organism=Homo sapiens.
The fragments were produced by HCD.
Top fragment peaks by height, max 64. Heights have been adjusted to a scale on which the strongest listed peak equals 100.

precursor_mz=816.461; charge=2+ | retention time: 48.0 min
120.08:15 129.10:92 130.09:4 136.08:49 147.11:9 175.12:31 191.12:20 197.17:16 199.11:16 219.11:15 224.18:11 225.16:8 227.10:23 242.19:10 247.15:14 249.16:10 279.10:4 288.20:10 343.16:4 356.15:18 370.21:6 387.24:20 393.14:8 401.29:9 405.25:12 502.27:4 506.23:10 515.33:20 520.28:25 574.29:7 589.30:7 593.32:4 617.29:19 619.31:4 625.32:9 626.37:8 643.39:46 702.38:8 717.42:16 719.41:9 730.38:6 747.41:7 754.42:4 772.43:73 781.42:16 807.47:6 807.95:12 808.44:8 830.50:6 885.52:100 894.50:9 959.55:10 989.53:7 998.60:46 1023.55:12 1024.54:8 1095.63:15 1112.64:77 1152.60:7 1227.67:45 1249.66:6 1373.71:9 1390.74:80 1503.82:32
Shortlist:
#1 KLYDNLLEQNLIR	0.99
Molecular formula: C73H122N20O22; Intensity explained: 68%; Bond coverage: 12 of 12; Source protein: 26S proteasome non-ATPase regulatory subunit 11 (PSMD11, O00231); Stretches of unproven order: none
Identified fragments:
120.08 15 ?
129.10 92 ?
130.09 4 ?
136.08 49 Imm-Y
147.11 9 ?
175.12 31 y1
191.12 20 ?
197.17 16 ?
199.11 16 ?
219.11 15 ?
224.18 11 b2-H2O
225.16 8 b2-NH3
227.10 23 ?
242.19 10 b2
247.15 14 ?
249.16 10 ?
279.10 4 YD internal
288.20 10 y2
343.16 4 DNL internal
356.15 18 ?
370.21 6 ?
387.24 20 b3-H2O
393.14 8 YDN internal
401.29 9 y3
405.25 12 b3
502.27 4 b4-H2O
506.23 10 LYDN internal
515.33 20 y4
520.28 25 b4
574.29 7 ?
589.30 7 ?
593.32 4 ?
617.29 19 b5-NH3
619.31 4 ?
625.32 9 ?
626.37 8 y5-NH3
643.39 46 y5
702.38 8 ?
717.42 16 ?
719.41 9 a6
730.38 6 b6-NH3
747.41 7 b6
754.42 4 y6-H2O
772.43 73 y6
781.42 16 ?
807.47 6 ?
807.95 12 precursor-NH3(2+)
808.44 8 ?
830.50 6 ?
885.52 100 y7
894.50 9 ?
959.55 10 ?
989.53 7 b8
998.60 46 y8
1023.55 12 ?
1024.54 8 ?
1095.63 15 y9-NH3
1112.64 77 y9
1152.60 7 ?
1227.67 45 y10
1249.66 6 ?
1373.71 9 y11-NH3
1390.74 80 y11
1503.82 32 y12